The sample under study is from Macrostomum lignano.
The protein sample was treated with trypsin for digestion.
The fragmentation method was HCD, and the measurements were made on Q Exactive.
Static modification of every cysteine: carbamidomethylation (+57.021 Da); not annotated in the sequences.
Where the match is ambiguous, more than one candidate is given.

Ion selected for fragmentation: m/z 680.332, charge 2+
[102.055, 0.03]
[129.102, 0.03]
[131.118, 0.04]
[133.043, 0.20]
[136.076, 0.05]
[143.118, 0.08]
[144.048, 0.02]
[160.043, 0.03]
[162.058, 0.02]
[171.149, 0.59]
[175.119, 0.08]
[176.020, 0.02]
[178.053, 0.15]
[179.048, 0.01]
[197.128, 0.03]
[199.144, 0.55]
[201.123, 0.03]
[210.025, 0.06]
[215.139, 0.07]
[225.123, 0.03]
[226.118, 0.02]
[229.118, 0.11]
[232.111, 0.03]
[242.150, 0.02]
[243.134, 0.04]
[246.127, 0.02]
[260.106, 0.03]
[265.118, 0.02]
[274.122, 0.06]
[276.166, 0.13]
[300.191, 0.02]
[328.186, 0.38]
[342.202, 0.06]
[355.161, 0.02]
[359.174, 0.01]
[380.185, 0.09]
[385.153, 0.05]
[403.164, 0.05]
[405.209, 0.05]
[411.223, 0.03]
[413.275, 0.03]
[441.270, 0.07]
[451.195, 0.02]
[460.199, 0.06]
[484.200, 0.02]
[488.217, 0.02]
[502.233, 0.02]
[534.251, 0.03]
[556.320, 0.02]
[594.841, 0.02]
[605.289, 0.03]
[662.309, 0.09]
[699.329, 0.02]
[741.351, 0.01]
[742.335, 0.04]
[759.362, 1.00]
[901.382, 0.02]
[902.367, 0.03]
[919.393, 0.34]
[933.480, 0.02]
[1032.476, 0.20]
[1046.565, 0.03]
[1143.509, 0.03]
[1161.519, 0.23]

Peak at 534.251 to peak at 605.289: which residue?
The step is 71.038; alanine (A) has residue mass 71.037 and matches it.

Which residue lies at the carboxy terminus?
R = arginine.

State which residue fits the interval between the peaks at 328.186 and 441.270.
The difference is 113.084, which corresponds to leucine or isoleucine (L/I), residue mass 113.084.

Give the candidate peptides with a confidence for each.
* VVELCPGAEETR (prob. 0.99)

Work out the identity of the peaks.
759.362 (y7), 171.149 (a2), 199.144 (b2), 328.186 (b3), 919.393 (y8), 1161.519 (y10), 1032.476 (y9), 133.043 (imm. C(cam)), 276.166 (y2), 229.118 (VE internal), 380.185 (y7^2+), 662.309 (y6), 175.119 (y1), 441.270 (b4), 215.139 (EL-CO internal), 460.199 (y8^2+), 342.202 (VEL internal), 274.122 (LC internal), 385.153 (ELC-H2O internal), 403.164 (ELC internal), 405.209 (y3), 243.134 (EL internal), 742.335 (y7-NH3), 1143.509 (y10-H2O), 225.123 (EL-H2O internal), 534.251 (y4), 902.367 (y8-NH3), 201.123 (VE-CO internal), 605.289 (y5), 413.275 (a4), 102.055 (imm. E), 901.382 (y8-H2O), 355.161 (PGAE internal), 502.233 (VELC internal), 300.191 (a3), 484.200 (PGAEE internal), 246.127 (LC-CO internal), 451.195 (y8-H2O^2+), 226.118 (PGA internal), 741.351 (y7-H2O)

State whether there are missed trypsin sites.
There are none.